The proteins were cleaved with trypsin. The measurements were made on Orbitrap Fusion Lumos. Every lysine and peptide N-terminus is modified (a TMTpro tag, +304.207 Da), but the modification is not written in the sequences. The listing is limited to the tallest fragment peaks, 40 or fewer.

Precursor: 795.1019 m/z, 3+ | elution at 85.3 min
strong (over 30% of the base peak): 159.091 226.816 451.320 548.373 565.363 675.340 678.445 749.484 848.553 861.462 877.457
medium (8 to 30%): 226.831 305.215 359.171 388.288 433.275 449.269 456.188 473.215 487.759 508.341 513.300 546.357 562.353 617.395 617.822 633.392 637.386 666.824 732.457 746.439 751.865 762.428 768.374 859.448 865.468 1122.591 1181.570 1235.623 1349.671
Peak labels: 451.320 = y1; 565.363 = y2; 678.445 = y3; 749.484 = y4; 848.553 = y5; 433.275 = b1; 546.357 = b2; 617.395 = b3; 746.439 = b4; 861.462 = b5; 1235.623 = b8; 1349.671 = b9; 732.457 = y4-NH3; 159.091 = W immonium; 305.215 = cleaved tag
Call: QLAEDP[Oxidation]FNNWVALNK, probability 0.45 or other, probability 0.55